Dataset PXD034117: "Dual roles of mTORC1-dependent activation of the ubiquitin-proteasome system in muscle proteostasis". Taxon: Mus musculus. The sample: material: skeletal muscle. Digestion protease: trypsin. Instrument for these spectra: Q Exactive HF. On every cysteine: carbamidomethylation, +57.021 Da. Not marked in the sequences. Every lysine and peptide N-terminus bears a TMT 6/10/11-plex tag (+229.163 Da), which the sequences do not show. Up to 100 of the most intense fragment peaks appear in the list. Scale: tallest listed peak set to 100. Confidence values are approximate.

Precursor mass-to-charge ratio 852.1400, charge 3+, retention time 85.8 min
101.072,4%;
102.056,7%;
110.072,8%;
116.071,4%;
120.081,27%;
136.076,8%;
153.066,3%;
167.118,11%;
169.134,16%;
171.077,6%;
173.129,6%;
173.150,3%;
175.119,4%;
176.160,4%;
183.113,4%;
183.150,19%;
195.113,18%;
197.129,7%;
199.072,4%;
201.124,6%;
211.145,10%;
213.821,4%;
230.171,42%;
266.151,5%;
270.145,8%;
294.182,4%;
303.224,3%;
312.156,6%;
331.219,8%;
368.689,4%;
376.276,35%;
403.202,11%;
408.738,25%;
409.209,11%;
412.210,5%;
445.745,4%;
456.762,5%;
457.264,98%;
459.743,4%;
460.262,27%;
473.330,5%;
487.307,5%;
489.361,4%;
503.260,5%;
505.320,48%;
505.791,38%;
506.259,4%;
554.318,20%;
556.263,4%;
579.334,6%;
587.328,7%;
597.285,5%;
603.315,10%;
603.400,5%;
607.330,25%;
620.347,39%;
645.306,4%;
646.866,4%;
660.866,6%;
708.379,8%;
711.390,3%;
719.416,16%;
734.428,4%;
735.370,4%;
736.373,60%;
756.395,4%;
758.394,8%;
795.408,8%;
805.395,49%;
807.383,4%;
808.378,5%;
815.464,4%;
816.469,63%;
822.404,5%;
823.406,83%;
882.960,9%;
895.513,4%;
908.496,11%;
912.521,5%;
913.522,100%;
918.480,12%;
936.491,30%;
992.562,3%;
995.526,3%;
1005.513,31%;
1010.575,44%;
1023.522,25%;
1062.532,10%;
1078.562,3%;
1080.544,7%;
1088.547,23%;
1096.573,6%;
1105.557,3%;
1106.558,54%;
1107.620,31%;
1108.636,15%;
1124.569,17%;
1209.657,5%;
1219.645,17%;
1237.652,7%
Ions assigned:
913.522: y6
457.264: y6++
823.406: b5
816.469: y5
736.373: b4
1106.558: b8-H2O
805.395: b5-H2O
505.320: y2
1010.575: y7
230.171: cleaved tag
620.347: y3
505.791: y7++
376.276: y1
1107.620: y8
1005.513: b7-H2O
936.491: b6
120.081: imm F
460.262: b2
1023.522: b7
408.738: y5++
607.330: b3
554.318: y8++
183.150: internal LP-CO
195.113: internal PP
1124.569: b8
1219.645: b9-H2O
169.134: internal PV-CO
719.416: y4
918.480: b6-H2O
167.118: internal PP-CO
908.496: a6
409.209: internal PPVD
603.315: y3-NH3
211.145: internal LP
795.408: a5
708.379: a4
331.219: b1
1237.652: b9
102.056: imm E
197.129: internal PV
579.334: a3
1096.573: a8
312.156: internal PVD
173.129: internal SL-CO
201.124: internal SL
487.307: y2-H2O
1209.657: a9
895.513: y6-H2O
183.113: internal SL-H2O
506.259: internal PPPVD
294.182: internal PPV
303.224: a1
992.562: y7-H2O
995.526: a7
Interpretation: TEFESLSTLPLPPPPVDEK
How sure: very high, 99%
Modified residues: only the fixed ones
Precursor mass error: -0.1 ppm
Explained intensity: 83%
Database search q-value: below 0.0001
Protein: Xin actin-binding repeat-containing protein 2 (Xirp2, Q4U4S6)
Residues: 2079-2097
Protein's organism: Mus musculus
Measured neutral mass: 2553.398 Da